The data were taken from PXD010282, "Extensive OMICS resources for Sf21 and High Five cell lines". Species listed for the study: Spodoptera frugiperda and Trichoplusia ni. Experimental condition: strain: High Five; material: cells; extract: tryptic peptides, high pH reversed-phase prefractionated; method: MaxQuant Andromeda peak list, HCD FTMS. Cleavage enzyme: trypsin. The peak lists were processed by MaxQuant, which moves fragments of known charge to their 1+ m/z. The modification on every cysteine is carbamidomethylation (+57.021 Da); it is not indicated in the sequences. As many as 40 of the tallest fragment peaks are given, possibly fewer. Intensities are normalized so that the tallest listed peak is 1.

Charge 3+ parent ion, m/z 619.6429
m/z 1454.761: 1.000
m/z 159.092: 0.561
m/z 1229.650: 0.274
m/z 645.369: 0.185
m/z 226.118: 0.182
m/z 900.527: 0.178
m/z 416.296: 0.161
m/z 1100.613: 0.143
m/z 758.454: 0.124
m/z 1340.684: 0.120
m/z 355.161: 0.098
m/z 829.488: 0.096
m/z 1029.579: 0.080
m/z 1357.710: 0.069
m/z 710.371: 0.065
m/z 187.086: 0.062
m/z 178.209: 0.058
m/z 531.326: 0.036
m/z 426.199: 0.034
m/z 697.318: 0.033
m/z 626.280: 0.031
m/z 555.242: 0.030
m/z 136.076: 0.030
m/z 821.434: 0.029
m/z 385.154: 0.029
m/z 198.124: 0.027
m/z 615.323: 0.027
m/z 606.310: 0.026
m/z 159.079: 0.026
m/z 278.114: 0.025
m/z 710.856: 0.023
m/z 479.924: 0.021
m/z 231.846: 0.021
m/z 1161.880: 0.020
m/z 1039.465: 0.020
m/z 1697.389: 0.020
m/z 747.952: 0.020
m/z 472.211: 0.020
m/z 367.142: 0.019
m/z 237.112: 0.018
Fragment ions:
* 416.30 = y3
* 531.33 = y4
* 645.37 = y5
* 758.45 = y6
* 829.49 = y7
* 900.53 = y8
* 1029.58 = y9
* 1100.61 = y10
* 1229.65 = y11
* 615.32 = y11^2
* 1357.71 = y12
* 1454.76 = y13
* 1340.68 = y12-17
* 385.15 = b3-18
* 198.12 = internal PQ-28
* 226.12 = internal PQ
* 355.16 = internal PQE
* 426.20 = internal PQEA
* 555.24 = internal PQEAE
* 626.28 = internal PQEAEA
* 159.09 = imm. W
Interpretation: ESWPQEAEAAINDIRK (0.99)
Elemental formula: C80H125N23O28 | Calculated monoisotopic mass: 1855.9064 Da | Precursor error: +0.2 ppm | Bonds covered: 11 of 15 | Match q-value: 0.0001 | Protein match: GSK3-beta interaction protein (LOC113492223, A0A7E5VAU1) | Protein positions: 9-24 | Measured neutral mass: 1855.907 Da